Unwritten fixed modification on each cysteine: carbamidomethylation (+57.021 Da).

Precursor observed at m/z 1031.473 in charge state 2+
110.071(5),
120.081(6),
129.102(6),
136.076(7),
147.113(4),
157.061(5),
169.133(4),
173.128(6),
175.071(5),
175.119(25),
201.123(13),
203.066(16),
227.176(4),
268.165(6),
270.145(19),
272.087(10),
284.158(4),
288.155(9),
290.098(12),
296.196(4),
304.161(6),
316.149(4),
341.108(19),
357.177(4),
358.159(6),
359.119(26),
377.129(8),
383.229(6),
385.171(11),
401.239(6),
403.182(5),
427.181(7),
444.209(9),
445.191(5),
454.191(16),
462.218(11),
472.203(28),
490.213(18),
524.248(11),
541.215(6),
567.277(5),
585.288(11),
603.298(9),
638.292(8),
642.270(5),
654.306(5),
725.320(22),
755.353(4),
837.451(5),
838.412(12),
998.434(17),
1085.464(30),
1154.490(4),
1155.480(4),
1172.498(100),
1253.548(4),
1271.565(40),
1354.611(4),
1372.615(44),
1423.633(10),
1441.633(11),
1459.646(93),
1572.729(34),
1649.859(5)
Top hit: SDSSLLSTVSSCLSNGYER
Estimated confidence: 99%
Mods: only the fixed ones
Calculated monoisotopic mass: 2060.9321 Da
Order not fixed by the main ion series: S1-D2, G16-Y17
Peak identities: {"175.119": "y1", "304.161": "y2", "524.248": "y4", "638.292": "y5", "725.320": "y6", "838.412": "y7", "998.434": "y8", "1085.464": "y9", "1172.498": "y10", "1271.565": "y11", "1372.615": "y12", "1459.646": "y13", "1572.729": "y14", "203.066": "b2", "290.098": "b3", "377.129": "b4", "490.213": "b5", "603.298": "b6", "1154.490": "y10-H2O", "1155.480": "y10-NH3", "1253.548": "y11-H2O", "1354.611": "y12-H2O", "1441.633": "y13-H2O", "272.087": "b3-H2O", "359.119": "b4-H2O", "472.203": "b5-H2O", "585.288": "b6-H2O", "175.071": "a2", "462.218": "a5", "173.128": "int. SL-CO", "201.123": "int. SL", "227.176": "int. LL", "270.145": "int. SSL-H2O", "288.155": "int. SSL", "401.239": "int. SSLL", "403.182": "int. DSSL", "136.076": "Imm-Y"}

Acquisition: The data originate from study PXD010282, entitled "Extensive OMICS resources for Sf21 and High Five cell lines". Species in the dataset: Spodoptera frugiperda and Trichoplusia ni. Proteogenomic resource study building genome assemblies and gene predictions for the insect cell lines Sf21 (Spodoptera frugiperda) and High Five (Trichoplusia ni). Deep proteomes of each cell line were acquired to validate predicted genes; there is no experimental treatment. The sample: strain: Sf21; material: cells; extract: tryptic peptides, high pH reversed-phase prefractionated; method: MaxQuant Andromeda peak list, HCD FTMS. Digestion of the proteins employed trypsin. Where isotope peaks gave a fragment's charge, it was converted to its singly charged m/z.